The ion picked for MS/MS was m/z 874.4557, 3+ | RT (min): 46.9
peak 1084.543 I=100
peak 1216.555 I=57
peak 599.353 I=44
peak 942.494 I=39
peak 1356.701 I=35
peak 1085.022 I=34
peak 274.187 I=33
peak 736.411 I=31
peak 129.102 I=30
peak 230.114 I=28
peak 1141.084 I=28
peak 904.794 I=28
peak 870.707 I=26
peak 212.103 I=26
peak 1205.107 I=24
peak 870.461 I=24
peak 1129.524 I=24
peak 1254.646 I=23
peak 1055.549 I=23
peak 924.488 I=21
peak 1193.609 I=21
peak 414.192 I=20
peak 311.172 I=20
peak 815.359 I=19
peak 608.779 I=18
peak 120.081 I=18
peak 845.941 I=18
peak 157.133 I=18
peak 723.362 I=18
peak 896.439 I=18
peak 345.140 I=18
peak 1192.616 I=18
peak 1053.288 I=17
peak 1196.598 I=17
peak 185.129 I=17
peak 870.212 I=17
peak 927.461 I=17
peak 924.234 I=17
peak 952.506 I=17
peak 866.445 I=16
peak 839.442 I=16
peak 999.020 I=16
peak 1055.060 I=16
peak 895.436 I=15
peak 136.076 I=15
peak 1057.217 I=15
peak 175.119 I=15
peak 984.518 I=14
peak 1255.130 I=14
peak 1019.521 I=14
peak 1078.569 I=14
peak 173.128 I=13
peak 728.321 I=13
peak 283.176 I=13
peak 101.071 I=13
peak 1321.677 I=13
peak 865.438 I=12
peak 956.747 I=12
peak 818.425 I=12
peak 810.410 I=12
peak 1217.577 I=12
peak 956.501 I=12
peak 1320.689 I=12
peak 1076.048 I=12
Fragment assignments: 175.119 [y1]; 274.187 [y2]; 599.353 [y5]; 736.411 [y6]; 1078.569 [y9]; 1192.616 [y10]; 1320.689 [y11]; 810.410 [y14^2]; 845.941 [y15^2]; 927.461 [y16^2]; 1019.521 [y18^2]; 1055.060 [y19^2]; 185.129 [b2]; 414.192 [b4]; 984.518 [b10-H2O]; 157.133 [a2]; 101.071 [immonium Q]; 136.076 [immonium Y]; 1193.609 [y10 13C]
Best candidate: ALNDVAALYAEGLQNGWVHPLDVR
Estimated probability: 99%
Mods: none
Precursor mass error: +2.1 ppm
Matched intensity: 26%
Cleavages seen: 14 of 23
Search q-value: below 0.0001
Protein: Sel1 domain protein repeat-containing protein (Amuc_0225, B2UMB9)
Observed mass: 2620.345 Da
Order taken from the database: A1-L2, N3-D4, A7-L8, E11-L13, G16-V18, P20-D22
Another precursor seems to contribute: GATVTNELGFVQLPWKALDQISGGSISHEEGTR, charge 4, m/z 875.20; its peaks: 230.114 [b3]; 815.359 [y7]; 1129.524 [y11]; 1216.555 [y12]

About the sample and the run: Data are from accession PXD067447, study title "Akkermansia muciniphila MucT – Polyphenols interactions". The biological material was derived from Akkermansia muciniphila ATCC BAA-835. The protease here was trypsin. Acquisition details: instrument Orbitrap Exploris 480, fragmentation HCD.